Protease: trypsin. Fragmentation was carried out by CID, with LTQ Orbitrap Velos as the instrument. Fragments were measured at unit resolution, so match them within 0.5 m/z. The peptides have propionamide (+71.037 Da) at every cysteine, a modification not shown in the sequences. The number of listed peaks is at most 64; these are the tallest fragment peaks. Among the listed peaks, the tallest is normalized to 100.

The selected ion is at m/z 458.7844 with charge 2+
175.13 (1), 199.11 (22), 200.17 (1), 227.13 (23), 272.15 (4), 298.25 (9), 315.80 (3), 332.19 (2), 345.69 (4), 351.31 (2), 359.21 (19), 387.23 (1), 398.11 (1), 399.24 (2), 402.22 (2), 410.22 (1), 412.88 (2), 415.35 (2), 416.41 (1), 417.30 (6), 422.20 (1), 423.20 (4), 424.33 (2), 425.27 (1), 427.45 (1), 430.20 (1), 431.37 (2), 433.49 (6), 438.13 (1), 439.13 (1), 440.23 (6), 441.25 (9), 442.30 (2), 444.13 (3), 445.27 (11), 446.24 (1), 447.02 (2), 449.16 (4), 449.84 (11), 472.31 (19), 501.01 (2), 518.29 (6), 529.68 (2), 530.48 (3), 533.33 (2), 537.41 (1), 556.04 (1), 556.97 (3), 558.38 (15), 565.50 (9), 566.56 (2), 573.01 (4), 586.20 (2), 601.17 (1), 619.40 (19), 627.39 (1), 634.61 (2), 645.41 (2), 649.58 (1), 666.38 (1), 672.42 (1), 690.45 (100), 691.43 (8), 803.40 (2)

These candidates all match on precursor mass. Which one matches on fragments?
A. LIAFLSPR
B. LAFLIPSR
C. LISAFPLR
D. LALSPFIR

A: LIAFLSPR. A count of matched b and y ions gives 14 for A, 8 for B, 6 for C and 5 for D.

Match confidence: near certain
Ions assigned:
272.15 → y2
359.21 → y3
472.31 → y4
619.40 → y5
690.45 → y6
345.69 → y6++
227.13 → b2
298.25 → b3
445.27 → b4
558.38 → b5
645.41 → b6
199.11 → a2
417.30 → a4
449.84 → precursor-H2O++
446.24 → b4 isotope
691.43 → y6 isotope